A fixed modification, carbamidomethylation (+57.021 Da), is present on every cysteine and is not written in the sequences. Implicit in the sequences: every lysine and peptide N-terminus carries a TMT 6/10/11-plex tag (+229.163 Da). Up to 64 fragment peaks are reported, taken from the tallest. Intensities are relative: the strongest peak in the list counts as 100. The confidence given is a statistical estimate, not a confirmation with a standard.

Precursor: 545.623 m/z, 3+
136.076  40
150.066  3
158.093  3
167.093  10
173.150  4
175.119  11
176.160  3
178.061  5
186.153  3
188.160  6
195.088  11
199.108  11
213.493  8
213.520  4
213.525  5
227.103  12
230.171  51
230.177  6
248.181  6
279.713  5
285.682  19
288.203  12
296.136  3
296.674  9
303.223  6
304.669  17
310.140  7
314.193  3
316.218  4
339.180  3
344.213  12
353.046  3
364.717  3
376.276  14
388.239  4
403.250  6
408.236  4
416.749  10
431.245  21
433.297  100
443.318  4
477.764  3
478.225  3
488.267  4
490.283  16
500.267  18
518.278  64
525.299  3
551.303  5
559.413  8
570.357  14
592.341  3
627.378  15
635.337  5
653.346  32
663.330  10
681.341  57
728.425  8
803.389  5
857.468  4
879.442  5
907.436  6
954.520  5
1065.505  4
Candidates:
* NSSYPETGHGK | very high
Modified residues: only the fixed ones; Formula: C65[13C]8H113N17[15N]2O23; Monoisotopic mass: 1633.8466 Da; Cleavages seen: 10 of 10; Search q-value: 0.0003
Interpreted peaks:
- 433.297: y2
- 518.278: b3
- 681.341: b4
- 230.171: intact tag
- 136.076: imm(Y)
- 653.346: a4
- 431.245: b2
- 285.682: y3 2+
- 500.267: b3-H2O
- 490.283: a3
- 627.378: y4
- 570.357: y3
- 376.276: y1
- 344.213: b1
- 227.103: internal PE
- 199.108: internal PE-CO
- 195.088: internal GH
- 663.330: b4-H2O
- 167.093: internal GH-CO
- 728.425: y5
- 403.250: a2
- 907.436: b6
- 879.442: a6
- 954.520: y7
- 316.218: a1
- 857.468: y6
- 1065.505: b8
- 477.764: y7 2+
- 314.193: y4 2+
- 364.717: y5 2+
- 296.136: internal TGH

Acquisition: The sample was prepared from Mus musculus. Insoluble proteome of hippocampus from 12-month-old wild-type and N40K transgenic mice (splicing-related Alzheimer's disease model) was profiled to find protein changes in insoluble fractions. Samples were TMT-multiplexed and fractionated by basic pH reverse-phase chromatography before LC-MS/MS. Conditions of this sample: run type: fraction series; material: hippocampus; time: 12 months of age; extract: RIPA-insoluble fraction (8 M urea, 2% SDS); tmt mix: wild type and N40K transgenic; fraction: 34. Protease used: trypsin. Note that the data were acquired on Q Exactive HF with HCD fragmentation.